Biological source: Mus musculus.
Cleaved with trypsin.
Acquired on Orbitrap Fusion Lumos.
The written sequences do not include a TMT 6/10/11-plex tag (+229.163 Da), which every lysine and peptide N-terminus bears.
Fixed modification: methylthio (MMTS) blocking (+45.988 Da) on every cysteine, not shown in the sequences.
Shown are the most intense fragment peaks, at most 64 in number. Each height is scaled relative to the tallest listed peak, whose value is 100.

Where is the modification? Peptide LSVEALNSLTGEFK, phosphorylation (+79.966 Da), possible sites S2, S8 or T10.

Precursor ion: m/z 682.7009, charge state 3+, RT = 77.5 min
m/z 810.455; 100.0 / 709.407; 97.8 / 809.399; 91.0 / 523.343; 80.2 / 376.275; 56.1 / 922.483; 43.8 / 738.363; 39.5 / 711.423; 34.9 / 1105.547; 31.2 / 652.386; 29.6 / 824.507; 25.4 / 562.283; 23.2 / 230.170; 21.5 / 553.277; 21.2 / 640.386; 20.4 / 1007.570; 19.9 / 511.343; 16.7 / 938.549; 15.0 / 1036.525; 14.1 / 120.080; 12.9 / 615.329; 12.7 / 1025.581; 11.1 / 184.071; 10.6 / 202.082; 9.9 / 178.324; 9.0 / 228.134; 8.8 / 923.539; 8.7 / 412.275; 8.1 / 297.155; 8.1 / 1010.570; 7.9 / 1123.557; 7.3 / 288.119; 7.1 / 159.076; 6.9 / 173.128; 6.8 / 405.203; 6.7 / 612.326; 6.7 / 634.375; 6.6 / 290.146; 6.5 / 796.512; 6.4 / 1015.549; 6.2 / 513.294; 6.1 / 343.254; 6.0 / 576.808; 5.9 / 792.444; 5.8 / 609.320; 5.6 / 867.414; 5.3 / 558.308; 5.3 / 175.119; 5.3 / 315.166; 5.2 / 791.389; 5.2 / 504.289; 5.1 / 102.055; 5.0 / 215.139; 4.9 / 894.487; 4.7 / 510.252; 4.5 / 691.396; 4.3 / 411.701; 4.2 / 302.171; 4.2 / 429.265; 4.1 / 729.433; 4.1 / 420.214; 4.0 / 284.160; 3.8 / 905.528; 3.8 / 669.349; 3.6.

The location is S2: LS(+79.97)VEALNSLTGEFK. Looking at b4 at 738.363, b5 at 809.399 and b6 at 922.483, the match is with S2, not with S8. Ion evidence (b5 at 809.399, y5 at 810.455 and b6 at 922.483) fits S2, not T10.

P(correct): 99%
Fragment assignments:
102.055  immonium E
120.080  immonium F
159.076  internal-TG
184.071  internal-NS-H2O
202.082  internal-NS
215.139  internal-LT
228.134  internal-LN
230.170  whole tag
284.160  internal-SLT-H2O
288.119  internal-TGE
297.155  internal-LNS-H2O
302.171  internal-SLT
315.166  internal-LNS
343.254  b1
376.275  y1
412.275  b2-H3PO4
510.252  b2
511.343  b3-H3PO4
523.343  y2
609.320  b3
634.375  y3-H2O
640.386  b4-H3PO4
652.386  y3
691.396  y4-H2O
709.407  y4
711.423  b5-H3PO4
738.363  b4
791.389  b5-H2O
792.444  y5-H2O
809.399  b5
810.455  y5
824.507  b6-H3PO4
894.487  a6
905.528  y6-H2O
922.483  b6
923.539  y6
938.549  b7-H3PO4
1010.570  y7
1025.581  b8-H3PO4
1036.525  b7
1105.547  b8-H2O
1123.557  b8